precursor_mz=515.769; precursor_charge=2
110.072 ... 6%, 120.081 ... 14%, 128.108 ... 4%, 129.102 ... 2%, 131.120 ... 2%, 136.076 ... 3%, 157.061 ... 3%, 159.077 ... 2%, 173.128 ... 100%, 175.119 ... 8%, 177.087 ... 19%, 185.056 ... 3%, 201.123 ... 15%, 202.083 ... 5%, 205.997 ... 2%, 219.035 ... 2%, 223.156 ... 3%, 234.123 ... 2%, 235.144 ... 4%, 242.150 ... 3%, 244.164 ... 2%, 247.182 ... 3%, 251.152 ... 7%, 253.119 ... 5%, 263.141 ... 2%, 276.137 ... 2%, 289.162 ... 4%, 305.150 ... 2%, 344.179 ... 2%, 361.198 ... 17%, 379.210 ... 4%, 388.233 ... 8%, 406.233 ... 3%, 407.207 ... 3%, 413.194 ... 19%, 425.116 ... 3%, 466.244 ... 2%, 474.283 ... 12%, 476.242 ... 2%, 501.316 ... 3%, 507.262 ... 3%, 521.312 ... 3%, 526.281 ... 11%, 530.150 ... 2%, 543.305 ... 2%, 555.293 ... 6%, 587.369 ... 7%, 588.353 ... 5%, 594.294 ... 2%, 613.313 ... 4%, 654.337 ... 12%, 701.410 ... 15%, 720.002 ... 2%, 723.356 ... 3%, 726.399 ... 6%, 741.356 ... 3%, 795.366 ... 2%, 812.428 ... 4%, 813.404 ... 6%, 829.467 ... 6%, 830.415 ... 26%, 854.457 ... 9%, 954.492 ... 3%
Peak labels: a2 173.128, y7 830.415, int FQH 413.194, y2 177.087, b2 201.123, Imm-F 120.081, int IFQH 526.281, b7 854.457, int HI 251.152, Imm-H 110.072, y7-NH3 813.404, b6 726.399, y5 555.293, b5 613.313, int QHI 379.210, int IQ 242.150, y7-NH3 2+ 407.207, parent-NH3 2+ 507.262, int HI-CO 223.156, y2-H2O 159.077, int HIQS 466.244, b4 476.242, int FQ 276.137, y3 305.150
Assignment: SIFQHIQSA - 95%
Explained intensity: 61% | Backbone bonds with an ion: 5 of 8 | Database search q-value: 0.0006 | Protein: Thyroid hormone receptor-associated protein 3 (THRAP3, Q9Y2W1) | Species: Homo sapiens | Precursor neutral mass: 1029.523 Da

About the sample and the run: organism=Homo sapiens. The study asks how the ubiquitin ligase adaptor SPOP modifies ZMYND8 in clear cell renal cell carcinoma and drives mTOR inhibitor resistance. For this dataset, tagged ZMYND8 was co-expressed with ubiquitin and SPOP in 293T cells and immunopurified (anti-HA or anti-Flag) to map ubiquitination sites. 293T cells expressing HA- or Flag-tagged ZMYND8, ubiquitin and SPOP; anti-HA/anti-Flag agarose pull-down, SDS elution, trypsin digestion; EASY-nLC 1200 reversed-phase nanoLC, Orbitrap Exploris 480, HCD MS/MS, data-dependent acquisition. The sample: strain: HEK293T; material: cell lysate immunoprecipitate; genotype: overexpression of tagged ZMYND8, ubiquitin and SPOP. Proteolytic enzyme: trypsin. Charge deconvolution was applied to those fragments whose charge was readable.